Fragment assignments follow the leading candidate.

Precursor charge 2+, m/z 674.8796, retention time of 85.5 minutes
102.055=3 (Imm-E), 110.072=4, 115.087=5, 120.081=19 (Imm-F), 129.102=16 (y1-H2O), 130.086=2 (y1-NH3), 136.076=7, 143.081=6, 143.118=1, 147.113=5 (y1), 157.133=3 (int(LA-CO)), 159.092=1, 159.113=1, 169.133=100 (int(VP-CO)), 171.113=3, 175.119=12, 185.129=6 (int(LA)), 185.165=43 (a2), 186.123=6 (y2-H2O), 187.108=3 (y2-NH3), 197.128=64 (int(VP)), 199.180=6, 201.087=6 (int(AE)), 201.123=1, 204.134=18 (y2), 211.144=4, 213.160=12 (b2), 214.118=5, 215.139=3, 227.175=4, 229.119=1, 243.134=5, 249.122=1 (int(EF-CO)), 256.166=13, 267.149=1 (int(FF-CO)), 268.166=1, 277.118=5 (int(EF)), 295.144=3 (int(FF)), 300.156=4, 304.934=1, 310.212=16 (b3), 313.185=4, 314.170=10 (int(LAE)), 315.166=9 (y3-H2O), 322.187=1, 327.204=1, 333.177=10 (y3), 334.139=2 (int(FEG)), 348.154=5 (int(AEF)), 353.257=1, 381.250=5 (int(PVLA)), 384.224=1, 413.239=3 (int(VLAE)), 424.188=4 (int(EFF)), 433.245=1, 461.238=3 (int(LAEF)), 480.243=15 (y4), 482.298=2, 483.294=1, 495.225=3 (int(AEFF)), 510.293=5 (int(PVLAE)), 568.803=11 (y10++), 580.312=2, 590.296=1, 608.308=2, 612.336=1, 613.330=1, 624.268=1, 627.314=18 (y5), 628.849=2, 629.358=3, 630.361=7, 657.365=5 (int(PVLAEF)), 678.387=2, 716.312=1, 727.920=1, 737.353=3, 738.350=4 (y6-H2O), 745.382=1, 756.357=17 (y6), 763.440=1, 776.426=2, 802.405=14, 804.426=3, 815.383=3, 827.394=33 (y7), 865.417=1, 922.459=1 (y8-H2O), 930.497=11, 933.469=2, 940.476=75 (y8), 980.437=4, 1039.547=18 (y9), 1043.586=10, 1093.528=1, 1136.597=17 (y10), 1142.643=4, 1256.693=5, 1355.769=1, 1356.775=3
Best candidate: LVPVLAEFFEGK
Confidence: 0.99
PTMs: none
Calculated mass: 1347.7438 Da
Intensity explained: 76%
Backbone bonds with an ion: 10 of 11
Protein match: Uncharacterized protein (DPMN_185264, A0A9D4DKM4)
Taxon: Dreissena polymorpha
Precursor neutral mass: 1347.745 Da
Looks chimeric with: AALLEAVVNVIKGDNLLDR/3 at m/z 675.06, with b2 143.081, y1 175.119, b3 256.166, y5 630.361, y6 745.382, y7 802.405, y8 930.497, y9 1043.586, y11 1256.693, y12 1355.769

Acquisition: Species of origin: Dreissena polymorpha. The digest was prepared with trypsin. Run on Q Exactive.